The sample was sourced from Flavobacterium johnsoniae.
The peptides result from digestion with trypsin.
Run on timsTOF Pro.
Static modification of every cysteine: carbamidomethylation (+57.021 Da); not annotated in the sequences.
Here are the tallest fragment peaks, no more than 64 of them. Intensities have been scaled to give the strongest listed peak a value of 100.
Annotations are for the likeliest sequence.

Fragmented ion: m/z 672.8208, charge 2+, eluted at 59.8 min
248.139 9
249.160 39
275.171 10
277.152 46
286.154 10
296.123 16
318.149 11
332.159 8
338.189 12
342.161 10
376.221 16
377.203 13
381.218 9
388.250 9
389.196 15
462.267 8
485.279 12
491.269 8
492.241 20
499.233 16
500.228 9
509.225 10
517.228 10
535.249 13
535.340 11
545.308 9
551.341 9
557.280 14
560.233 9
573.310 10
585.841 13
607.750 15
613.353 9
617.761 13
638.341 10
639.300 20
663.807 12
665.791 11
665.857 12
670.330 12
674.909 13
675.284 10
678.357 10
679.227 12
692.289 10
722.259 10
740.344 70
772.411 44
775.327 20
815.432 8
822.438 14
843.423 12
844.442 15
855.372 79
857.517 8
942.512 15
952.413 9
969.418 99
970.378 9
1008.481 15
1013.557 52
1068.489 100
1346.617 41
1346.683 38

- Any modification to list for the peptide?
  Nope.

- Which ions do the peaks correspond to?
  y3 +TEK 377.203
y5 +FD 639.300
y6 +T 740.344
y7 +D 855.372
y8 +N 969.418
y9 +V 1068.489
b2 +YL 277.152
b3 +V 376.221
a2 249.160
precursor-H2O++ 663.807

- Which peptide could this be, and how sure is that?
  YLVNDTFDTEK (confidence 0.99)

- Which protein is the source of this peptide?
  Peptidase M61 (BKM63_12700, A0A1J7CIJ7), residues 115 to 125 (other genes whose proteins hold it: 1).